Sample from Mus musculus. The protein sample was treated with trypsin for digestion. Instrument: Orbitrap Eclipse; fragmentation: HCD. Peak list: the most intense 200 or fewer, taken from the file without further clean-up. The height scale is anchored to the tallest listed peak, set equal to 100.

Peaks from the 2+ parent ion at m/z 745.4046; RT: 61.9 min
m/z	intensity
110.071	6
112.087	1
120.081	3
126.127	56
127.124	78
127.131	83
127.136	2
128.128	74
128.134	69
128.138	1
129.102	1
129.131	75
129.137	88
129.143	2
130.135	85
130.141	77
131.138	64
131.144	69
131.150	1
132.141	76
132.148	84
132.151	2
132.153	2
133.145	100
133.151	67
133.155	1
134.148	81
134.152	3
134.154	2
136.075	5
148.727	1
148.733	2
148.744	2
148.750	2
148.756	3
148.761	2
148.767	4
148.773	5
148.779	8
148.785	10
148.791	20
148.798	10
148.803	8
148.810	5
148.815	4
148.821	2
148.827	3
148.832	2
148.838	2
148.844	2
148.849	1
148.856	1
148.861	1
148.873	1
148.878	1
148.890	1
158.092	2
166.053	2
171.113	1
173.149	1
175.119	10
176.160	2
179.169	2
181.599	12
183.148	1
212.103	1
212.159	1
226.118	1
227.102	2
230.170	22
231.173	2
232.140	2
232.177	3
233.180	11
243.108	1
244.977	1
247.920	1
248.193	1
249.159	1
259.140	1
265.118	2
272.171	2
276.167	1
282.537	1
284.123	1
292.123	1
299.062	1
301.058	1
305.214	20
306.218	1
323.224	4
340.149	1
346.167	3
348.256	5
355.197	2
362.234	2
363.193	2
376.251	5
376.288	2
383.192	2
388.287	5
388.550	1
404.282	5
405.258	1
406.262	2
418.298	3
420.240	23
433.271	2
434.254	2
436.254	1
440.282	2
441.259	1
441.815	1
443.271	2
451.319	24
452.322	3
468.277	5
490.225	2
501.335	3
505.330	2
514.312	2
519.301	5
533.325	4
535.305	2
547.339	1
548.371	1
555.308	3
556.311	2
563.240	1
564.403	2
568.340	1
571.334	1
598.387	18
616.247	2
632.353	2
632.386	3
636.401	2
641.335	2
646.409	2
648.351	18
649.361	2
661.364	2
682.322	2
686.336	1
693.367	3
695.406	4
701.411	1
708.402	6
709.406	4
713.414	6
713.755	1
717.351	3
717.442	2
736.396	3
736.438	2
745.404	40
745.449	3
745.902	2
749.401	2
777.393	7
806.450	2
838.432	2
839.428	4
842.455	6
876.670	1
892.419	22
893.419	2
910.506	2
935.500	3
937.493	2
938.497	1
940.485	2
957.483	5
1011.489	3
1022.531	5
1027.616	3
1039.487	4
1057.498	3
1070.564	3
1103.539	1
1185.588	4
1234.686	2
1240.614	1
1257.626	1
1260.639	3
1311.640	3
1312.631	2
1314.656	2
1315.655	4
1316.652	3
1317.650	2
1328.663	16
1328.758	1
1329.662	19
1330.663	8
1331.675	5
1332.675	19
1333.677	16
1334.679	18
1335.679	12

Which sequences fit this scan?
{"(tmtpro)-DIDEDFK(tmtpro)": "99%"}

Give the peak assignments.
120.08 immonium F, 126.13 reporter ion, 127.12 reporter ion, 127.13 reporter ion, 127.14 reporter ion, 128.13 reporter ion, 128.13 reporter ion, 128.14 reporter ion, 129.13 reporter ion, 129.14 reporter ion, 129.14 reporter ion, 130.14 reporter ion, 130.14 reporter ion, 131.14 reporter ion, 131.14 reporter ion, 131.15 reporter ion, 132.14 reporter ion, 132.15 reporter ion, 132.15 reporter ion, 132.15 reporter ion, 133.15 reporter ion, 133.15 reporter ion, 133.16 reporter ion, 134.15 reporter ion, 134.15 reporter ion, 134.15 reporter ion, 305.21 tag ion, 306.22 tag ion iso1, 420.24 b1+, 451.32 y1+, 452.32 y1+ iso1, 505.33 a2+, 533.33 b2+, 598.39 y2+, 648.35 b3+, 695.41 y3-H2O+, 713.41 y3+, 736.40 p-H2O++, 745.40 p++, 745.90 p++ iso1, 749.40 a4+, 777.39 b4+, 842.46 y4+, 892.42 b5+, 893.42 b5+ iso1, 957.48 y5+, 1011.49 a6+, 1039.49 b6+, 1070.56 y6+

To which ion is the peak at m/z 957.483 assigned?
You are looking at y5+ at m/z 957.483, which corresponds to the last 5 residues (DEDFK), charge 1+.

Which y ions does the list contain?
y1, y2, y3, y4, y5 and y6.